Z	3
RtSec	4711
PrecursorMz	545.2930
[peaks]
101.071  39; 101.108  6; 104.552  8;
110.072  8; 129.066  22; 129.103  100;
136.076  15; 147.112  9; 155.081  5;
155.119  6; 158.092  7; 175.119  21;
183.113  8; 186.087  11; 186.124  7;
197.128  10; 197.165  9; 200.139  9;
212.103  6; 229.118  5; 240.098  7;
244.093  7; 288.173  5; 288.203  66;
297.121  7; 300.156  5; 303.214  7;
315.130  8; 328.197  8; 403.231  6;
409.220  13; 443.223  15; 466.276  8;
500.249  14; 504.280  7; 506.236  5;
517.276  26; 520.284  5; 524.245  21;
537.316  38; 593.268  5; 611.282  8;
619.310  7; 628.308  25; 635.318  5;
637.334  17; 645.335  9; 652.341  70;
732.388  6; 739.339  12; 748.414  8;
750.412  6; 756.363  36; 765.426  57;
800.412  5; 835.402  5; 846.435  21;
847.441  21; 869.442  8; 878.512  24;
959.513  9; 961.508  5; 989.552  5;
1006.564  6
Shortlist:
1. KAGADGQQLLDAYRK | 99%
PTMs: none; Elemental formula: C70H116N22O23; Calculated monoisotopic mass: 1632.8584 Da; Share of listed intensity explained: 64%; Bond coverage: 12 of 14; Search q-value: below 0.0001; Protein's organism: Bordetella bronchiseptica
Annotation:
- y1, 147.112
- y2, 303.214
- y3, 466.276
- y4, 537.316
- y5, 652.341
- y6, 765.426
- y7, 878.512
- y8, 1006.564
- b2, 200.139
- b4, 328.197
- b5, 443.223
- b6, 500.249
- b7, 628.308
- b8, 756.363
- b9, 869.442
- y1-H2O, 129.103
- y4-NH3, 520.284
- y5-NH3, 635.318
- y8-NH3, 989.552
- y11-NH3^2+, 645.335
- b2-NH3, 183.113
- b7-NH3, 611.282
- b8-NH3, 739.339
- a1, 101.108
- internal-AG, 129.066
- internal-GQ-CO, 158.092
- internal-GQ, 186.087
- internal-LD, 229.118
- internal-GAD, 244.093
- internal-LDA, 300.156
- internal-AGAD, 315.130
- internal-DAYR, 506.236
- immonium Q, 101.071
- immonium Y, 136.076

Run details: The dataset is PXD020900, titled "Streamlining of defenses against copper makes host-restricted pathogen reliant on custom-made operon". Sample species: Bordetella bronchiseptica. Sample details: material: cells; medium: Stainer-Scholte medium. Digestion was done with trypsin. Instrument of acquisition: Q Exactive.